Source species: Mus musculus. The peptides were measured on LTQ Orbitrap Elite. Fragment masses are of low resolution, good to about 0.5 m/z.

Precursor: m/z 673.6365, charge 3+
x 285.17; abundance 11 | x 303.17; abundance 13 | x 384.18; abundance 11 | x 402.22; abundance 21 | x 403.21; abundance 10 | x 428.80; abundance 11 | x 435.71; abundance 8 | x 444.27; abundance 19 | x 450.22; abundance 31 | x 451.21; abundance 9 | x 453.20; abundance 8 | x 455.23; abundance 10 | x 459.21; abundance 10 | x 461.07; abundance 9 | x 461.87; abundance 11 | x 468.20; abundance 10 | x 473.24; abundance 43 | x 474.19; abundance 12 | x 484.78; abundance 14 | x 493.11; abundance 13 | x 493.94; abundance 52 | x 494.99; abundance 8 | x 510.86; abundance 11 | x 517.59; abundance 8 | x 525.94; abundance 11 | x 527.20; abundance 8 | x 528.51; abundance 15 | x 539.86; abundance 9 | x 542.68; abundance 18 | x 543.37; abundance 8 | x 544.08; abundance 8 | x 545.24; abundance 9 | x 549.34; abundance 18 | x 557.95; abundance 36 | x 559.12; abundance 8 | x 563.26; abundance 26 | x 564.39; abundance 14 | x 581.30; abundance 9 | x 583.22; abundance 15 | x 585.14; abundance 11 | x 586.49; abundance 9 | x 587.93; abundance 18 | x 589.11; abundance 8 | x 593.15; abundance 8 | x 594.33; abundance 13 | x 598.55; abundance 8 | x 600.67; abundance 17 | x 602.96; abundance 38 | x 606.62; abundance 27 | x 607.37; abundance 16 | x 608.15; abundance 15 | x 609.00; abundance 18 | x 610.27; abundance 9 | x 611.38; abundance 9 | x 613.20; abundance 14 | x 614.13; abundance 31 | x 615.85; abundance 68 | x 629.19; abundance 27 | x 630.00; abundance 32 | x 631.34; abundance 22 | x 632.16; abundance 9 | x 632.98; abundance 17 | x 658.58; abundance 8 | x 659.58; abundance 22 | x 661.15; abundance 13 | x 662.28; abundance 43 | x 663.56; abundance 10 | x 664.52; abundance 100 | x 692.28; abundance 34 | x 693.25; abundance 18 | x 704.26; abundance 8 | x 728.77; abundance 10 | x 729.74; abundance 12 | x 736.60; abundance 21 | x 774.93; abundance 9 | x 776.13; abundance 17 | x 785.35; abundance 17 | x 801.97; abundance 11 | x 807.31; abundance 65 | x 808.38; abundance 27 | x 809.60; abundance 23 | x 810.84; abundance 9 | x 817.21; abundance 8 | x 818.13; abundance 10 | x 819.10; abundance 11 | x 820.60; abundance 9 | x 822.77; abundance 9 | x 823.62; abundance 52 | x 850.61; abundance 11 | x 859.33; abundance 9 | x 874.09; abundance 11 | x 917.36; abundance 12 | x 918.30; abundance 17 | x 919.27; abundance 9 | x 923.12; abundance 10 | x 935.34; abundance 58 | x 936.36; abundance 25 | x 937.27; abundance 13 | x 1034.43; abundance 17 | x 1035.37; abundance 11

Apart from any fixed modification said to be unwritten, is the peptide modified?
Yes. To be listed: phosphorylation on S3 and oxidation on M5.

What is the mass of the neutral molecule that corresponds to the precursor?
Applying (m/z − 1.00728) × 3 yields 2017.888 Da.

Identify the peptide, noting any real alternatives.
RKS(ph)QM(ox)EEVQDELFQR
Estimated probability: 0.99

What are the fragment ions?
285.17 is b2, 303.17 is y2, 428.80 is b6^2+, 444.27 is b7-98^2+, 450.22 is y3, 451.21 is y3 isotope, 468.20 is y7^2+, 493.11 is b7^2+, 493.94 is b8-98^2+, 517.59 is y8^2+, 542.68 is b8^2+, 545.24 is y4-18, 557.95 is b9-98^2+, 563.26 is y4, 664.52 is b10^2+, 692.28 is y5, 693.25 is y5 isotope, 728.77 is b11^2+, 785.35 is b12^2+, 807.31 is y6, 808.38 is y6 isotope, 935.34 is y7, 936.36 is y7 isotope, 1034.43 is y8, 1035.37 is y8 isotope

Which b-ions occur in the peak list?
b2, b6, b7, b8, b10, b11 and b12.

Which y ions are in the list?
y2, y3, y4, y5, y6, y7 and y8.